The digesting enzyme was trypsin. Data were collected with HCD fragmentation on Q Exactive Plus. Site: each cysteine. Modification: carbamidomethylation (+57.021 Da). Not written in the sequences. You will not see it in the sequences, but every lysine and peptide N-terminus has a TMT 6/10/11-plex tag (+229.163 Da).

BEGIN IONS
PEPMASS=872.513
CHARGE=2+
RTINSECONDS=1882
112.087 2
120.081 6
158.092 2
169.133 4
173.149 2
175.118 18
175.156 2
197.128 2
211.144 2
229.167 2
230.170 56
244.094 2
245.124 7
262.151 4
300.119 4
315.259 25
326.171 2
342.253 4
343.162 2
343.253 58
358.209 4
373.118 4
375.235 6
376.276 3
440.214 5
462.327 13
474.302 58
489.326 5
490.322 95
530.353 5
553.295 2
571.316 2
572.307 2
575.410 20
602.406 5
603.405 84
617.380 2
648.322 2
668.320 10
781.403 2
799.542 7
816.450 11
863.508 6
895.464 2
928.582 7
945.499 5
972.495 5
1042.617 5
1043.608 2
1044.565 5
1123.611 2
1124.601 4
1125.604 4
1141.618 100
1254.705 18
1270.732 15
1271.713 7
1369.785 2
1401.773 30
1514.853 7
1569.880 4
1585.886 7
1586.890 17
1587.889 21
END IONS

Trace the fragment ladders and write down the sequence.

The precursor is at m/z 872.513, its charge is 2+, and its neutral mass is 1743.011 Da.

Here is the y series, read from the C-terminus and starting from water plus a proton (19.018):
y1 175.118: +156.100 = R
y2 262.151: +87.033 = S
y3 375.235: +113.084 = L/I
y4 474.302: +99.067 = V
y 816.450: +342.148 = a gap (residues unknown)
y 945.499: +129.049 = E
y 1044.565: +99.066 = V
y 1141.618: +97.053 = P
y 1254.705: +113.087 = L/I
y 1401.773: +147.068 = F
Gap between the last y ion and the whole peptide (MH+): 342.25 = L/I with the terminal +229.16

In the b series, reading runs from the N-terminus and begins at a proton (1.007):
b1 343.253: +342.246 = L/I with the terminal +229.16
b2 490.322: +147.069 = F
b3 603.405: +113.083 = L/I
b 1042.617: +439.212 = a gap (residues unknown)
b 1270.732: +228.115 = a gap that could be D + L/I, or E + V
b 1369.785: +99.053 = V
Last b ion to MH+ minus water: 356.22 = a gap (residues unknown)

From b 1042.617, y 816.450 and the neutral mass: 114.04 = N

What the steps support is LFLPVEN[228.115]VLSR; they leave the rest open. Read L as L or I.

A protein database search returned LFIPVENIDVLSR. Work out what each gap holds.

- ID: calculated 228.111, observed 228.115
The whole peptide comes to 1743.013 Da, against 1743.011 measured.

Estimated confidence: very strong, 99%
Fragment assignments: y10 at 1141.618; b2 at 490.322; b3 at 603.405; b1 at 343.253; y4 at 474.302; intact tag at 230.170; y12 at 1401.773; a1 at 315.259; a3 at 575.410; y1 at 175.118; y11 at 1254.705; b9 at 1270.732; a2 at 462.327; y7 at 816.450; internal-PVENID at 668.320; y2-NH3 at 245.124; precursor-H2O 2+ at 863.508; F immonium at 120.081; y3 at 375.235; y8 at 945.499; b7 at 1042.617; y9 at 1044.565; internal-PVEN at 440.214; y3-NH3 at 358.209; y10-NH3 M+1 at 1125.604; y10-NH3 at 1124.601; y2 at 262.151; internal-PV-CO at 169.133; internal-PV at 197.128; y1-NH3 at 158.092; y10-H2O at 1123.611; b10 at 1369.785; internal-PVE at 326.171; R-NH3 immonium at 112.087; internal-PVENI at 553.295; internal-VEN at 343.162; internal-EN at 244.094; y10 2+ at 571.316; y5-NH3 at 572.307; internal-IP at 211.144